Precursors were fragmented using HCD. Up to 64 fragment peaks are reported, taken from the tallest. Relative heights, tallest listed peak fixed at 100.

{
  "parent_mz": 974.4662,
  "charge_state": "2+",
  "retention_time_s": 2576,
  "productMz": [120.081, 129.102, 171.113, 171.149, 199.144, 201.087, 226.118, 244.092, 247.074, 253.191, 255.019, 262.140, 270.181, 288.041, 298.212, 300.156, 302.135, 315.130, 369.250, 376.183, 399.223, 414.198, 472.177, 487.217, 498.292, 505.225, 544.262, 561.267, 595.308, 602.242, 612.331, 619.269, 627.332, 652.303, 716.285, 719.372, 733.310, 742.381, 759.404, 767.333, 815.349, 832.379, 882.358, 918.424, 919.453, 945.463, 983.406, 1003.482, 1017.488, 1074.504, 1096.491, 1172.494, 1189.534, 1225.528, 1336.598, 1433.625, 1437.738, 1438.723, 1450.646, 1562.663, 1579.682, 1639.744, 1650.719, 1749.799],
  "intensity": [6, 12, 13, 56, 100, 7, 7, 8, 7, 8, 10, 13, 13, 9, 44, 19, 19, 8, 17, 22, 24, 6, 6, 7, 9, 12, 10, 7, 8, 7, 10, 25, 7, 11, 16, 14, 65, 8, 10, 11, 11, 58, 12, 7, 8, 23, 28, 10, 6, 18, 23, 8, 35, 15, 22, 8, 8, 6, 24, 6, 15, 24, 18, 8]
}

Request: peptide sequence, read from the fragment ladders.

The precursor has m/z 974.4662 and charge 2+, which gives a neutral mass of 1946.918 Da.

y series, read from the C-terminus, starting from water plus a proton (19.018):
y2 262.140: +243.122 = a gap consistent with D + K, or R + S
y3 376.183: +114.043 = N
y4 505.225: +129.042 = E
y5 619.269: +114.044 = N
y6 733.310: +114.041 = N
y7 832.379: +99.069 = V
y8 945.463: +113.084 = L/I
y9 1074.504: +129.041 = E
y10 1189.534: +115.030 = D
y11 1336.598: +147.064 = F
y12 1450.646: +114.048 = N
y13 1579.682: +129.036 = E
y14 1650.719: +71.037 = A
y15 1749.799: +99.080 = V
MH+ exceeds the last y ion by 198.13, corresponding to a mass that would fit V + V

Beginning at a proton (1.007), read the b ions from the N-terminus:
b2 199.144: +198.137 = a mass that would fit V + V
b3 298.212: +99.068 = V
b4 369.250: +71.038 = A
b5 498.292: +129.042 = E
b6 612.331: +114.039 = N
b7 759.404: +147.073 = F
b9 1003.482: +244.078 = a gap consistent with D + E, or M(+15.99) + P

Together the steps give <198.137>VAENFDELVNNEN<243.122>, with each open stretch written as its mass. Any L could be I.

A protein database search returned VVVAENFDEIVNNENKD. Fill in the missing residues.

VV weighs 198.137, for the gap of 198.137.
KD weighs 243.122, for the gap of 243.122.
The whole peptide comes to 1946.922 Da, against 1946.918 measured.

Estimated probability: 99%
Peak annotations:
m/z 120.081: F immonium
m/z 171.113: VA internal
m/z 171.149: a2
m/z 199.144: b2
m/z 201.087: AE internal
m/z 244.092: EN internal
m/z 262.140: y2
m/z 270.181: VVA internal
m/z 298.212: b3
m/z 300.156: VAE internal
m/z 315.130: AEN internal
m/z 369.250: b4
m/z 376.183: y3
m/z 399.223: VVAE internal
m/z 414.198: VAEN internal
m/z 472.177: NNEN internal
m/z 487.217: y4-H2O
m/z 498.292: b5
m/z 505.225: y4
m/z 595.308: b6-NH3
m/z 602.242: y5-NH3
m/z 612.331: b6
m/z 619.269: y5
m/z 716.285: y6-NH3
m/z 733.310: y6
m/z 742.381: b7-NH3
m/z 759.404: b7
m/z 815.349: y7-NH3
m/z 832.379: y7
m/z 945.463: y8
m/z 1003.482: b9
m/z 1074.504: y9
m/z 1189.534: y10
m/z 1336.598: y11
m/z 1433.625: y12-NH3
m/z 1450.646: y12
m/z 1562.663: y13-NH3
m/z 1579.682: y13
m/z 1650.719: y14
m/z 1749.799: y15